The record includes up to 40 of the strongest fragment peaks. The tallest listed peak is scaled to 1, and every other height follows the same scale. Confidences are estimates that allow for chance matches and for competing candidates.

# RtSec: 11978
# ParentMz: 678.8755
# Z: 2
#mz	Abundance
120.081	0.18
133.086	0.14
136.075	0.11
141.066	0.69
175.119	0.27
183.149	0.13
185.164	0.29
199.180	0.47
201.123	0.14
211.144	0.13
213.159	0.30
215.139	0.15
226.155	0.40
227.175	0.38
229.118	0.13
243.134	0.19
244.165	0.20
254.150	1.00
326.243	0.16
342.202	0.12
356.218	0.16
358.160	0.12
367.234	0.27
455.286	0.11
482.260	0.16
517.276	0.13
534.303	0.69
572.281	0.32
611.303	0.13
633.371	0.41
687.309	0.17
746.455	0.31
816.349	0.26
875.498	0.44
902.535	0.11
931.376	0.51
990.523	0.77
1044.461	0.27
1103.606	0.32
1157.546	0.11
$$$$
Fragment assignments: 175.119 (y1); 534.303 (y4); 633.371 (y5); 746.455 (y6); 875.498 (y7); 990.523 (y8); 1103.606 (y9); 141.066 (b1); 254.150 (b2); 367.234 (b3); 482.260 (b4); 611.303 (b5); 517.276 (y4-17); 226.155 (a2); 185.164 (internal IV-28); 199.180 (internal LL-28); 201.123 (internal LD-28); 213.159 (internal IV); 215.139 (internal EI-28); 227.175 (internal LL); 229.118 (internal LD); 243.134 (internal EI); 342.202 (internal LLD); 358.160 (internal LDE); 136.075 (imm Y)
Peptide: (carb)-PLLDEIVPVYR
Assignment confidence: high
PTMs: carbamylation on the N-terminus; Formula: C63H101N15O18; Calculated monoisotopic mass: 1355.7449 Da; Precursor mass error: -6.2 ppm; Matched intensity: 74%; Bond coverage: 8 of 10; Protein match: Golgi resident protein GCP60 (ACBD3, Q9H3P7); Position in protein: 474-484; Measured neutral mass: 1355.736 Da; Stretches of unproven order: P8-Y10

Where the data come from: Sample species: Homo sapiens. Proteins were subjected to digestion with trypsin. Peptide fragmentation: HCD.